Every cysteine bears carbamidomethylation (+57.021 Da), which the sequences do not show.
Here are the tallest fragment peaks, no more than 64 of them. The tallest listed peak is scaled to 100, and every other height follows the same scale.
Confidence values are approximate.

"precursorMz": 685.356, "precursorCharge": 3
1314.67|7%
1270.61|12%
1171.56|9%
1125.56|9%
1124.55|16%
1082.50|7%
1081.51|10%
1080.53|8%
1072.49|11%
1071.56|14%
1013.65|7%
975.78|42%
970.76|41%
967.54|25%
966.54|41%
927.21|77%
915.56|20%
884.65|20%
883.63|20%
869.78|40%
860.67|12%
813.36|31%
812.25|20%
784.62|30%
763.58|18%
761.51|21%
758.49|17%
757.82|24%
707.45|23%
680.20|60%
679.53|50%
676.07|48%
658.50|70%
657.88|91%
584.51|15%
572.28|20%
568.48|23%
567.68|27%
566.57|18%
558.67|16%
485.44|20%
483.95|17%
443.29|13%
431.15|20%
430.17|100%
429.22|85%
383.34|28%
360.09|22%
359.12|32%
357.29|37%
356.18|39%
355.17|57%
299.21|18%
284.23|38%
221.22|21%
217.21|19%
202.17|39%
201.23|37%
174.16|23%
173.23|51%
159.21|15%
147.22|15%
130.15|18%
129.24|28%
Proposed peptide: NSDDTWSHEVVISVKPLK (99%)
PTMs: none
Chemical formula: C91H144N24O30
Intensity explained: 27%
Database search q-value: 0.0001
Measured neutral mass: 2053.046 Da
Residues whose order the peaks leave open: W6-V10, I12-S13, K15-L17
Fragment assignments:
y1-H2O+: 129.24
y1+: 147.22
immonium W: 159.21
b2+: 202.17
b3-H2O+: 299.21
y4+: 485.44
y5-H2O+: 566.57
y5+: 584.51
precursor-H2O+++: 679.53
y13++: 761.51
y7+: 784.62
y14++: 812.25
y15-H2O++: 860.67
y15++: 869.78
y8+: 883.63
y16++: 927.21
y17++: 970.76
b10+: 1171.56
b11+: 1270.61

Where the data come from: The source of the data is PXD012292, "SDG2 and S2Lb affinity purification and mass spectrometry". In terms of species, the sample is from Arabidopsis thaliana. Recorded for this sample: material: seedlings; time: 10 days old. Protein cleavage by trypsin. Run on Orbitrap Fusion. Fragment tolerance: 0.5 m/z.